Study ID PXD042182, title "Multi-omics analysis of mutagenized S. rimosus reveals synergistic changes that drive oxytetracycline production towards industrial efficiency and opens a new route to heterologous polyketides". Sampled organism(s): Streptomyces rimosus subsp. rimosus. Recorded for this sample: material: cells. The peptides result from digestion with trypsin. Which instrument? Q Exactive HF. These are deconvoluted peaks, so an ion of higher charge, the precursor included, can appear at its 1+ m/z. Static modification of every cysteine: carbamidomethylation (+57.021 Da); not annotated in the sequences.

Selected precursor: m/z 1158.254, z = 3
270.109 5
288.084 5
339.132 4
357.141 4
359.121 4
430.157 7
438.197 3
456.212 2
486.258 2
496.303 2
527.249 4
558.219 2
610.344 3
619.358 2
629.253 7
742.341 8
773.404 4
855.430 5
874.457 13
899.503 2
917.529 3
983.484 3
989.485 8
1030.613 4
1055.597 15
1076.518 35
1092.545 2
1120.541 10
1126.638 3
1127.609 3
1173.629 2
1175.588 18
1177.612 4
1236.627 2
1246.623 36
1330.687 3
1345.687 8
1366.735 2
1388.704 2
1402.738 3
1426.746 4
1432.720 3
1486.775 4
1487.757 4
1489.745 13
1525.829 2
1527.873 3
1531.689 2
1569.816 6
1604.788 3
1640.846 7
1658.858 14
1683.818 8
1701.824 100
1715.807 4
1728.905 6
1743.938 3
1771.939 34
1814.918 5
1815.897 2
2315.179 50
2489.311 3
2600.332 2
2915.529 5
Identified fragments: 270.109 -> int PDG; 288.084 -> b3; 357.141 -> int PDGS; 359.121 -> b4; 430.157 -> b5; 456.212 -> int PDGSV; 496.303 -> y4; 527.249 -> int PDGSVA; 558.219 -> b6; 610.344 -> y5; 629.253 -> b7; 742.341 -> b8; 773.404 -> y6; 855.430 -> b9; 874.457 -> y7; 983.484 -> b10; 989.485 -> y8; 1076.518 -> y9; 1092.545 -> a11; 1120.541 -> b11; 1175.588 -> y10; 1236.627 -> y24-H2O^2; 1246.623 -> y11; 1330.687 -> b13; 1345.687 -> y12; 1432.720 -> y13; 1486.775 -> b15; 1489.745 -> y14; 1569.816 -> b16-H2O; 1604.788 -> y15; 1640.846 -> b17-H2O; 1658.858 -> b17; 1683.818 -> y16-H2O; 1701.824 -> y16; 1743.938 -> a18; 1771.939 -> b18; 1814.918 -> y17; 2600.332 -> y25-H2O; 2915.529 -> y28
Proposed peptide: DGDAAQALLQHPLGVTALPDGSVAVSDTYNHALR
Probability: 0.99
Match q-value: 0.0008
From protein: Thiol-disulfide oxidoreductase YkuV (ykuV, A0ABY3Z2H3)
Residues: 392-425
Order taken from the database: D1-D3, P12-L13, G14-V15, T16-A17, H31-R34